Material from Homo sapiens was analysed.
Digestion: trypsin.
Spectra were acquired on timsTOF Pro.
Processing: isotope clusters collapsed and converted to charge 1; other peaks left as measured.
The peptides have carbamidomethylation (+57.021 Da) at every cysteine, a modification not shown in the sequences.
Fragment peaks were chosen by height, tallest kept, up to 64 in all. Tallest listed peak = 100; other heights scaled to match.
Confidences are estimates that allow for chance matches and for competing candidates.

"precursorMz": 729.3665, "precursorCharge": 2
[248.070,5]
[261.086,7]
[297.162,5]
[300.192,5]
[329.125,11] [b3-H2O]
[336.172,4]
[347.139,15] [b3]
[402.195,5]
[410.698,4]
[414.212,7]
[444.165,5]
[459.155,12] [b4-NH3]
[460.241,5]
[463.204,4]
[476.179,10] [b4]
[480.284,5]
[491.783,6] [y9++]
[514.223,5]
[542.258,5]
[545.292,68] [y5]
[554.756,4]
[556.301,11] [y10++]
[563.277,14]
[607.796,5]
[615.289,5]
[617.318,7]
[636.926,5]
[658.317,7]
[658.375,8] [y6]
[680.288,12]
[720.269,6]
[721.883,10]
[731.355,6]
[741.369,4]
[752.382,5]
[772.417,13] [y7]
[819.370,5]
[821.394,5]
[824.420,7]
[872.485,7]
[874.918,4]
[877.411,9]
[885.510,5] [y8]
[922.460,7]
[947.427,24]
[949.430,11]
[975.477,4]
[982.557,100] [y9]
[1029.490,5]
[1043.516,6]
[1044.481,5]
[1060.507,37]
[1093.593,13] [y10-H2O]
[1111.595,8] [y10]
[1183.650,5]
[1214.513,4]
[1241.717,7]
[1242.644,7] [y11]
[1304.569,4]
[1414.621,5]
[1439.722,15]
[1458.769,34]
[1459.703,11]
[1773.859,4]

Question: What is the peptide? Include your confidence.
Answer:
  NTMEPLNIPDVSK (0.99)

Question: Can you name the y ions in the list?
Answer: y5, y6, y7, y8, y9, y10 and y11.